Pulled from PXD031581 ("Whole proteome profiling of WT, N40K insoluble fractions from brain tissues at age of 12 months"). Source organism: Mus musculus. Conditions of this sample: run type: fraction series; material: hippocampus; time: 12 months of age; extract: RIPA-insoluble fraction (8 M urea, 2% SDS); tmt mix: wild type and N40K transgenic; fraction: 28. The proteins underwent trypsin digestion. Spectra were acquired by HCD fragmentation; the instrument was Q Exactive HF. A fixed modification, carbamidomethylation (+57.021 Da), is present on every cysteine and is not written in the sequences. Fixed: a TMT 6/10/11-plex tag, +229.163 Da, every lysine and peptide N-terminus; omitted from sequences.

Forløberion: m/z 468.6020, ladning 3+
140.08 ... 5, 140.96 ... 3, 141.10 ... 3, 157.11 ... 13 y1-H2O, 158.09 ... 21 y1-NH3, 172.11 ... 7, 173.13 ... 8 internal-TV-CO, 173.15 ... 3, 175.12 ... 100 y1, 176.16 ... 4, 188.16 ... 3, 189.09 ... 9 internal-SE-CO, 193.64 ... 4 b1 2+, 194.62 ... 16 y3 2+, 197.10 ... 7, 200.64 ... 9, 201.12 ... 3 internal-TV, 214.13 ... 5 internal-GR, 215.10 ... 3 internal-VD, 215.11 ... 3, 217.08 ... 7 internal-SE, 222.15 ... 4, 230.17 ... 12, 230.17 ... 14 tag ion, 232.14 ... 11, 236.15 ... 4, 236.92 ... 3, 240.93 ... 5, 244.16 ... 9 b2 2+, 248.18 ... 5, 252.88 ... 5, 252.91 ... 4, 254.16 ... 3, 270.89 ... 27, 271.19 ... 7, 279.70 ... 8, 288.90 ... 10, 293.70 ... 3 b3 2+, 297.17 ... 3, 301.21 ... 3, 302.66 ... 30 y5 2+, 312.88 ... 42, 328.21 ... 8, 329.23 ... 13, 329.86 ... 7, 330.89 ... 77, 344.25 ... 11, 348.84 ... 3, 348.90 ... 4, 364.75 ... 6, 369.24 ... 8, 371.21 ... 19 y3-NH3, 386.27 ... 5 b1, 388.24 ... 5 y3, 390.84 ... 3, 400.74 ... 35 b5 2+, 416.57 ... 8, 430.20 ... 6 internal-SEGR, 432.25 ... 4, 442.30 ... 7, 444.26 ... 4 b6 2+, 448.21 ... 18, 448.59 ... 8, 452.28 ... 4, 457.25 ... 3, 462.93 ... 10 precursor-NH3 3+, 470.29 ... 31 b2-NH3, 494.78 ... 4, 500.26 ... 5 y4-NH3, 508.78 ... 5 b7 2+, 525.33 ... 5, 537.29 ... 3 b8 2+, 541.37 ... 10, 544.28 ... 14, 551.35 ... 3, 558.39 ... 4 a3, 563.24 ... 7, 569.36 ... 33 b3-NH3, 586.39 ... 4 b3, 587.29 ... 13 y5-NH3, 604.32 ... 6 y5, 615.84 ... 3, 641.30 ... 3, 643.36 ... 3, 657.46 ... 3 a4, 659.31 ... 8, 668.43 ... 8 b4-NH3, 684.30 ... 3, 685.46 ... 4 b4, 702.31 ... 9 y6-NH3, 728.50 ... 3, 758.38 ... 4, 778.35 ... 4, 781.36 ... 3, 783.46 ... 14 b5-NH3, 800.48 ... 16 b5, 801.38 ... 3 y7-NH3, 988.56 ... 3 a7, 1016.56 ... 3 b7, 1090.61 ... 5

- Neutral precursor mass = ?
  The calculation (m/z − 1.00728) × 3 returns 1402.784 Da.

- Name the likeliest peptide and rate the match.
  RTVVDSEGRR (prob. 99%)

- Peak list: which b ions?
  b1, b2, b3, b4, b5, b6, b7 and b8.